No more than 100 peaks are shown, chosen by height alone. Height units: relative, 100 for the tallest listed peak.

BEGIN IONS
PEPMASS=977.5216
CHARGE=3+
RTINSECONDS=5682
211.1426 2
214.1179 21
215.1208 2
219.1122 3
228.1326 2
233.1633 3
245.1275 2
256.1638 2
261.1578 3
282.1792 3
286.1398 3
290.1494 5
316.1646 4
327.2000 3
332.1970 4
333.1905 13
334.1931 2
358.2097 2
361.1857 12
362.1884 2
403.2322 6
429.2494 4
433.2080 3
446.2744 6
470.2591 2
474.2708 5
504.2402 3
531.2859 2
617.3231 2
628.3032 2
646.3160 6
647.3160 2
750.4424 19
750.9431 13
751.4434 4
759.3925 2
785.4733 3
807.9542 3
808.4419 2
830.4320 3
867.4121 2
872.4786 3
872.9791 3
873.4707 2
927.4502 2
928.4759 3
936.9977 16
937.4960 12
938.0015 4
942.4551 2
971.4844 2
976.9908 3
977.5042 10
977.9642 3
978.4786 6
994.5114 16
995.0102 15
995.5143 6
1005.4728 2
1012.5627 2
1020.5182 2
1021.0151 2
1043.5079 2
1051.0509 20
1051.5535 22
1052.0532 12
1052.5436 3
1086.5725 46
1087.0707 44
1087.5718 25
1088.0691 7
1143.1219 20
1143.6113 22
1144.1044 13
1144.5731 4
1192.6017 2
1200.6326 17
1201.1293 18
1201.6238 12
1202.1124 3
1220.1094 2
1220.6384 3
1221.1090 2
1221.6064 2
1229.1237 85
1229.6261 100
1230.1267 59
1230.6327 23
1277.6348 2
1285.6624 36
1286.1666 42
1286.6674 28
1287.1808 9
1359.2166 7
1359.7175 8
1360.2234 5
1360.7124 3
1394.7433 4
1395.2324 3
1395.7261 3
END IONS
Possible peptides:
- AAAFLGDIALDEEDLRAFQVQQAAVLR [0.99]
Formula: C130H208N36O41
Precursor mass error: +4.5 ppm
Protein match: Bone morphogenetic protein 1 (Bmp1, P98063)
Taxon: Mus musculus
Measured neutral mass: 2929.543 Da
Annotation: 214.12 b3 | 215.12 b3+i | 219.11 internal-AF | 228.13 internal-QV | 233.16 internal-FL-28 | 261.16 internal-FL | 286.14 internal-LGD | 290.15 internal-AAF | 332.20 internal-AFL | 333.19 a4 | 334.19 a4+i | 361.19 b4 | 362.19 b4+i | 403.23 internal-AAFL | 433.21 internal-FLGD | 446.27 a5 | 474.27 b5 | 531.29 b6 | 628.30 b7-18 | 646.32 b7 | 647.32 b7+i | 750.44 y13(2+) | 750.94 y13(2+)+i | 751.44 y13(2+)+2i | 759.39 b8 | 785.47 y7 | 807.95 y14(2+) | 830.43 b9 | 872.48 y15(2+) | 872.98 y15(2+)+i | 928.48 y16-17(2+) | 937.00 y16(2+) | 937.50 y16(2+)+i | 938.00 y16(2+)+2i | 994.51 y17(2+) | 995.01 y17(2+)+i | 995.51 y17(2+)+2i | 1051.05 y18(2+) | 1051.55 y18(2+)+i | 1052.05 y18(2+)+2i | 1086.57 y19(2+) | 1087.07 y19(2+)+i | 1087.57 y19(2+)+2i | 1088.07 y19(2+)+3i | 1143.12 y20(2+) | 1192.60 b22-18(2+) | 1200.63 y21(2+) | 1201.13 y21(2+)+i | 1201.62 y21(2+)+2i | 1220.11 y22-18(2+) | 1220.64 y22-17(2+) | 1229.12 y22(2+) | 1229.63 y22(2+)+i | 1230.13 y22(2+)+2i | 1230.63 y22(2+)+3i | 1285.66 y23(2+) | 1286.17 y23(2+)+i | 1286.67 y23(2+)+2i | 1359.22 y24(2+) | 1359.72 y24(2+)+i | 1360.22 y24(2+)+2i | 1394.74 y25(2+)

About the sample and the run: Derived from Mus musculus. Sample details: strain: NRAS-mutated mouse melanoma cells; material: cultured melanoma cells; medium: HAM F-12 with 10% fetal bovine serum; extract: anti-ARAF immunoprecipitation, on-bead tryptic digest. Cleavage enzyme: trypsin. The instrument was Q Exactive HF-X, and the fragmentation method was HCD.